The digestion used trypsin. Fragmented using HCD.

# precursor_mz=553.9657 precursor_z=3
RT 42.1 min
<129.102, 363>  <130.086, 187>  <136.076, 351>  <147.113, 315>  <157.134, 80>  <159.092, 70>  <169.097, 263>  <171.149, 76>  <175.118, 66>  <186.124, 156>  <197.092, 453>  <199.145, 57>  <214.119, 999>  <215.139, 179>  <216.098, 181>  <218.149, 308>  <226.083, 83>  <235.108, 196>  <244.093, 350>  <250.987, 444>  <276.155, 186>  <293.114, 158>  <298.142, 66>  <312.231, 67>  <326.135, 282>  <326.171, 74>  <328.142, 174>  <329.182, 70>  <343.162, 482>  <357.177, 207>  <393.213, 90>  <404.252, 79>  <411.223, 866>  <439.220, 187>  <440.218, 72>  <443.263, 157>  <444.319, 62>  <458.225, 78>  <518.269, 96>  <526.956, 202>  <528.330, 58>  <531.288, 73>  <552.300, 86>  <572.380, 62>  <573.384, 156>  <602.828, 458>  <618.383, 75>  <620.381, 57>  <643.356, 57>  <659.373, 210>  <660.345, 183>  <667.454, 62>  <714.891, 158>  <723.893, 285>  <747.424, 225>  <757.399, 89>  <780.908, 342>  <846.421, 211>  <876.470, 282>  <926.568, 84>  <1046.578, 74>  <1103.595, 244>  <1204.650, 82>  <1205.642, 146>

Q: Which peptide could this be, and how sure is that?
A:
  VNELTGGLEETLKEK, probability 99%

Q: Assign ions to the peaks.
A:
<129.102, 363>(y1-H2O)  <130.086, 187>(y1-NH3)  <136.076, 351>(?)  <147.113, 315>(y1)  <157.134, 80>(?)  <159.092, 70>(?)  <169.097, 263>(?)  <171.149, 76>(?)  <175.118, 66>(?)  <186.124, 156>(a2)  <197.092, 453>(b2-NH3)  <199.145, 57>(?)  <214.119, 999>(b2)  <215.139, 179>(internal LT)  <216.098, 181>(internal TGG)  <218.149, 308>(?)  <226.083, 83>(internal NE-H2O)  <235.108, 196>(?)  <244.093, 350>(internal NE)  <250.987, 444>(?)  <276.155, 186>(y2)  <293.114, 158>(?)  <298.142, 66>(?)  <312.231, 67>(?)  <326.135, 282>(b3-NH3)  <326.171, 74>(?)  <328.142, 174>(?)  <329.182, 70>(internal LTGG)  <343.162, 482>(b3)  <357.177, 207>(internal NEL)  <393.213, 90>(?)  <404.252, 79>(y3)  <411.223, 866>(?)  <439.220, 187>(b4-NH3)  <440.218, 72>(?)  <443.263, 157>(?)  <444.319, 62>(?)  <458.225, 78>(internal NELT)  <518.269, 96>(?)  <526.956, 202>(?)  <528.330, 58>(?)  <531.288, 73>(?)  <552.300, 86>(y10++)  <572.380, 62>(?)  <573.384, 156>(?)  <602.828, 458>(y11++)  <618.383, 75>(y5)  <620.381, 57>(?)  <643.356, 57>(?)  <659.373, 210>(y12++)  <660.345, 183>(?)  <667.454, 62>(?)  <714.891, 158>(y13-H2O++)  <723.893, 285>(y13++)  <747.424, 225>(y6)  <757.399, 89>(b14++)  <780.908, 342>(y14++)  <846.421, 211>(?)  <876.470, 282>(y7)  <926.568, 84>(?)  <1046.578, 74>(y9)  <1103.595, 244>(y10)  <1204.650, 82>(y11)  <1205.642, 146>(?)

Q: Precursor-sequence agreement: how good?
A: Calculated m/z 553.9648 implies an error of +1.6 ppm.

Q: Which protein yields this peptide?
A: GRIP and coiled-coil domain-containing protein 2 (GCC2, Q8IWJ2), residues 645 to 659.

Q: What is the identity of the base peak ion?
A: The peak at m/z 214.119 comes from b2, that is, the first 2 residues (VN), charge 1+.